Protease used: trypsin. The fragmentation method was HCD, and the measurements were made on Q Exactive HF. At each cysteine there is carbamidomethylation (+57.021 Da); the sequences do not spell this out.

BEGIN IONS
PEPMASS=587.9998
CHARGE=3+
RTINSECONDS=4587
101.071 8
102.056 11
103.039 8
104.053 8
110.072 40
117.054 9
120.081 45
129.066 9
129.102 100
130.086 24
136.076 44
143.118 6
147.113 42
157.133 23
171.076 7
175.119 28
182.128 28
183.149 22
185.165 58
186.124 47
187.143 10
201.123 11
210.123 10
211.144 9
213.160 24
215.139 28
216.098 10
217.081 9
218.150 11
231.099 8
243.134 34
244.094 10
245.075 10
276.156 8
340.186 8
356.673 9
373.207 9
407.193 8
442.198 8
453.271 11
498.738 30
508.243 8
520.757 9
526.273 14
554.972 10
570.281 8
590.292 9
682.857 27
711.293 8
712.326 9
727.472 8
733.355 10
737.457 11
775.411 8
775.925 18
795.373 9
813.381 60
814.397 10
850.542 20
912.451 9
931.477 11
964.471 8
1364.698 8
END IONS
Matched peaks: 101.071 [Imm-Q] | 102.056 [Imm-E] | 110.072 [Imm-H] | 129.102 [y1-H2O] | 130.086 [y1-NH3] | 147.113 [y1] | 185.165 [a2] | 213.160 [b2] | 340.186 [int. PIE] | 356.673 [y6²⁺] | 407.193 [y7²⁺] | 453.271 [int. PIEL] | 526.273 [y4] | 554.972 [y15³⁺] | 682.857 [y12²⁺] | 712.326 [y6] | 737.457 [b7] | 775.411 [y14²⁺] | 795.373 [y7-H2O] | 813.381 [y7] | 850.542 [b8] | 912.451 [y8] | 1364.698 [y12]
Peptide call: VLGKPIELVTADHQNK (0.99)
PTMs: none
Precursor mass error: -0.5 ppm
Share of listed intensity explained: 47%
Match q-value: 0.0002
Measured neutral mass: 1760.978 Da
Residues the ladder does not order: G3-K4, P5-E7, A11-D12, H13-N15